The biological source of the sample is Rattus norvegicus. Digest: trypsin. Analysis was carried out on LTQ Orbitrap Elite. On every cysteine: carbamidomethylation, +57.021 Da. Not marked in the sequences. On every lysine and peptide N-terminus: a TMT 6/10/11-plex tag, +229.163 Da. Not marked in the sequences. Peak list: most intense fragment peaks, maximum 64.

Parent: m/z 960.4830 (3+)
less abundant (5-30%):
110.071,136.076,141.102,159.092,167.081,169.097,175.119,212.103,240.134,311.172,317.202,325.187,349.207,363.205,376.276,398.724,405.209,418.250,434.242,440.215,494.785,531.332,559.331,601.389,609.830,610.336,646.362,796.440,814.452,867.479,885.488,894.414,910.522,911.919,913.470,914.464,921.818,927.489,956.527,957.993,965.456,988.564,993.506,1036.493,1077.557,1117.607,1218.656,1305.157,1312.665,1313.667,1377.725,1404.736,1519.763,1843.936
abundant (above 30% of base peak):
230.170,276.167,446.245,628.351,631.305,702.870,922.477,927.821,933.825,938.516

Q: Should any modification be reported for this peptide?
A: Affirmative: phosphorylation on S4.

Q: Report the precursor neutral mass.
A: That works out to 2878.427 Da: (m/z − 1.00728) × 3.

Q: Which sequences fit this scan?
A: SELS(ph)PAAAPNLDWTEKPEETR
Certainty: 99%

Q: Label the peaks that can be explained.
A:
141.102 → internal-PA-CO
159.092 → W immonium
169.097 → internal-PA
175.119 → y1
212.103 → internal-PN
230.170 → tag ion
240.134 → internal-PAA
276.167 → y2
311.172 → internal-PAAA
317.202 → b1
325.187 → internal-PNL
405.209 → y3
418.250 → a2
440.215 → internal-PNLD
446.245 → b2
494.785 → y6(2+)
531.332 → a3
559.331 → b3
609.830 → y8(2+)
610.336 → y8(2+) M+1
628.351 → b4-H3PO4
631.305 → y5
702.870 → y9(2+)
796.440 → b6-H3PO4
867.479 → b7-H3PO4
894.414 → b6
913.470 → y13-H2O(2+)
922.477 → y13(2+)
927.821 → parent-H3PO4(3+)
938.516 → b8-H3PO4
957.993 → y14(2+)
965.456 → b7
988.564 → y6
993.506 → y15(2+)
1036.493 → b8
1077.557 → y17(2+)
1117.607 → y7
1218.656 → y8
1377.725 → b12-H3PO4
1404.736 → y9
1519.763 → y10
1843.936 → y13

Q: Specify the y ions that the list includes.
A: y1, y2, y3, y5, y6, y7, y8, y9, y10, y13, y14, y15 and y17.